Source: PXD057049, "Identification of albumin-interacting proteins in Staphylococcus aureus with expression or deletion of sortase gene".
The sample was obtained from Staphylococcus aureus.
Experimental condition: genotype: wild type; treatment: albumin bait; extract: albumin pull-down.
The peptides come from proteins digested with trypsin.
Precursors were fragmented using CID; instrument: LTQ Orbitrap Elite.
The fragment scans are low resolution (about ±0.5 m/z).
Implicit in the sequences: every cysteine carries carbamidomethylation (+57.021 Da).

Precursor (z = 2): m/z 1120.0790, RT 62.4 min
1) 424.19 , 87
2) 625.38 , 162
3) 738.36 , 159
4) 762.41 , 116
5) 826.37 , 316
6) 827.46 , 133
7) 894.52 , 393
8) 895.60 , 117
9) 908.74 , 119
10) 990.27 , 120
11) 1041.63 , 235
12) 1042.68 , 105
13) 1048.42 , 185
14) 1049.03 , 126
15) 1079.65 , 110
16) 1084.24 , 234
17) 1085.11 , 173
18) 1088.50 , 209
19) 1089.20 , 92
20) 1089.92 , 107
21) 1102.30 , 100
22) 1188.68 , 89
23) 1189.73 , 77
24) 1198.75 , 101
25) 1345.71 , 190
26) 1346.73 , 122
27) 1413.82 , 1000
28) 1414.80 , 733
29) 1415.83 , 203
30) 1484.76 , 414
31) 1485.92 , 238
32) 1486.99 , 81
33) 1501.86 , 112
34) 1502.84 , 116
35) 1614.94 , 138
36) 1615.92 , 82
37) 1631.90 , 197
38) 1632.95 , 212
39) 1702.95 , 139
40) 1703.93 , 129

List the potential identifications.
LFYLAM(ox)APQFFGVISDYLK - firm

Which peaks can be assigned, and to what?
ion	m/z
b3	424.19
y5	625.38
y6	738.36
b7	826.37
b7 isotope	827.46
y8	894.52
y8 isotope	895.60
y16 2+	908.74
y17 2+	990.27
y9	1041.63
y9 isotope	1042.68
y10	1188.68
y10 isotope	1189.73
b10	1198.75
b11	1345.71
b11 isotope	1346.73
y12	1413.82
y12 isotope	1414.80
y13	1484.76
y13 isotope	1485.92
b13	1501.86
b13 isotope	1502.84
b14	1614.94
b14 isotope	1615.92
y14	1631.90
y14 isotope	1632.95
y15	1702.95
y15 isotope	1703.93

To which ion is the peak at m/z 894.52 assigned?
The identity of the m/z 894.52 peak is y8: the last 8 residues (GVISDYLK), charge 1+.